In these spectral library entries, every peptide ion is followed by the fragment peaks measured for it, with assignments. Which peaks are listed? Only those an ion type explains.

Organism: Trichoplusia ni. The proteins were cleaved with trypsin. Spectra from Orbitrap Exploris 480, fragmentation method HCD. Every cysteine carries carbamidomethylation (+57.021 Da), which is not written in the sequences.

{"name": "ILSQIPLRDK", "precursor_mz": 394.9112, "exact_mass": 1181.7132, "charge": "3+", "peaks": [[956.564, 4, "y8+"], [869.523, 4, "y7+"], [852.500, 2, "y7-NH3+"], [741.467, 22, "y6+"], [628.382, 100, "y5+"], [611.355, 6, "y5-NH3+"], [610.369, 3, "y5-H2O+"], [535.324, 2, "y9++"], [531.329, 3, "y4+"], [482.274, 4, "PLRD internal"], [478.782, 5, "y8++"], [426.755, 2, "y7-NH3++"], [426.261, 2, "y7-H2O++"], [418.244, 2, "y3+"], [367.248, 4, "PLR internal"], [329.184, 9, "LSQ internal"], [314.694, 6, "y5++"], [311.173, 7, "LSQ-H2O internal"], [242.151, 2, "QI internal"], [227.177, 7, "b2+"], [216.099, 52, "SQ internal"], [214.156, 5, "QI-CO internal"], [201.125, 2, "LS internal"], [199.182, 24, "a2+"], [198.088, 2, "SQ-H2O internal"], [188.104, 3, "SQ-CO internal"], [173.130, 2, "LS-CO internal"], [147.114, 6, "y1+"], [130.087, 5, "y1-NH3+"], [129.103, 5, "y1-H2O+"]]}
Probability correct: 99%

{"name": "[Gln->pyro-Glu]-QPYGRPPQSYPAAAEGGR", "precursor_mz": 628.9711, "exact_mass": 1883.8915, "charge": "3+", "peaks": [[1157.544, 18, "b10+"], [1129.551, 21, "a10+"], [994.482, 25, "b9+"], [976.470, 21, "b9-H2O+"], [966.485, 9, "a9+"], [907.447, 10, "b8+"], [891.438, 3, "y9+"], [879.454, 3, "a8+"], [839.417, 5, "y16++ 13C"], [838.916, 4, "y16++"], [757.386, 7, "y15++"], [728.374, 100, "y8+"], [711.348, 3, "y8-NH3+"], [710.364, 2, "y8-H2O+"], [682.339, 1, "b6+"], [650.821, 3, "y13++"], [631.320, 26, "y7+"], [585.282, 30, "b5+"], [560.283, 28, "y6+"], [557.287, 2, "a5+"], [497.743, 4, "b9++"], [489.244, 14, "y5+"], [488.738, 5, "b9-H2O++"], [418.207, 7, "y4+"], [410.205, 3, "PPQS internal"], [364.690, 27, "y8++"], [344.163, 2, "a3+"], [323.173, 3, "PPQ internal"], [311.174, 2, "PAAA internal"], [289.164, 10, "y3+"], [272.137, 2, "y3-NH3+"], [240.136, 5, "PAA internal"], [209.093, 12, "b2+"], [181.099, 5, "a2+"], [175.120, 3, "y1+"], [169.098, 11, "PA internal"], [158.094, 2, "y1-NH3+"], [141.103, 11, "PA-CO internal"], [136.077, 83, "Imm-Y"]]}
Probability correct: 99%

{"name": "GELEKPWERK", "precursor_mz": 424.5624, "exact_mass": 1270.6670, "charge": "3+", "peaks": [[972.533, 3, "y7+"], [843.488, 10, "y6+"], [715.393, 100, "y5+"], [698.368, 6, "y5-NH3+"], [697.381, 3, "y5-H2O+"], [618.340, 11, "y4+"], [598.829, 5, "y9-H2O++"], [569.286, 3, "PWER internal"], [543.312, 20, "y8++"], [486.769, 10, "y7++"], [477.764, 12, "y7-H2O++"], [432.259, 6, "y3+"], [422.248, 21, "y6++"], [413.737, 4, "y6-NH3++"], [413.244, 3, "y6-H2O++"], [413.186, 1, "PWE internal"], [362.879, 1, "y8+++ 13C"], [362.545, 1, "y8+++"], [358.200, 24, "y5++"], [349.688, 1, "y5-NH3++"], [349.194, 1, "y5-H2O++"], [303.216, 5, "y2+"], [284.141, 2, "PW internal"], [258.146, 3, "EK internal"], [256.145, 1, "PW-CO internal"], [243.135, 6, "EL internal"], [240.136, 27, "EK-H2O internal"], [225.124, 2, "EL-H2O internal"], [215.140, 12, "EL-CO internal"], [187.073, 25, "b2+"], [159.077, 51, "a2+"], [152.112, 1, "y2++"], [147.114, 2, "y1+"], [129.103, 82, "y1-H2O+"]]}
Probability correct: 99%

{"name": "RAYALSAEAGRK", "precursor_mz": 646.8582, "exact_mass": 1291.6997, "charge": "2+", "peaks": [[1136.611, 11, "y11+"], [990.503, 10, "b10+"], [902.510, 8, "y9+"], [862.446, 30, "b8+"], [718.385, 6, "y7+"], [638.350, 100, "p-NH3++"], [637.855, 29, "p-H2O++"], [573.809, 41, "b11++"], [431.276, 23, "y4+"], [147.114, 18, "y1+"], [130.087, 9, "y1-NH3+"], [129.103, 13, "y1-H2O+"]]}
Probability correct: 99%

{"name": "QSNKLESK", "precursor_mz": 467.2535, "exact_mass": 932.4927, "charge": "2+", "peaks": [[805.447, 18, "y7+"], [787.402, 6, "b7+"], [770.371, 6, "b7-NH3+"], [769.386, 5, "b7-H2O+"], [718.414, 12, "y6+"], [700.363, 6, "b6+"], [683.341, 20, "b6-NH3+"], [682.358, 16, "b6-H2O+"], [604.370, 9, "y5+"], [554.296, 18, "b5-NH3+"], [553.312, 5, "b5-H2O+"], [485.276, 3, "NKLE internal"], [476.274, 25, "y4+"], [458.745, 91, "p-NH3++"], [458.251, 100, "p-H2O++"], [441.216, 6, "b4-NH3+"], [440.225, 7, "b4-H2O+"], [403.227, 4, "y7++"], [394.204, 3, "b7++"], [363.190, 14, "y3+"], [359.712, 3, "y6++"], [345.179, 19, "y3-H2O+"], [313.117, 3, "b3-NH3+"], [312.134, 5, "b3-H2O+"], [243.148, 5, "NK internal"], [234.146, 79, "y2+"], [216.135, 17, "y2-H2O+"], [216.099, 5, "b2+"], [199.073, 6, "b2-NH3+"], [198.089, 8, "b2-H2O+"], [188.104, 6, "a2+"], [147.114, 28, "y1+"], [130.087, 24, "y1-NH3+"], [129.103, 75, "y1-H2O+"]]}
Probability correct: 99%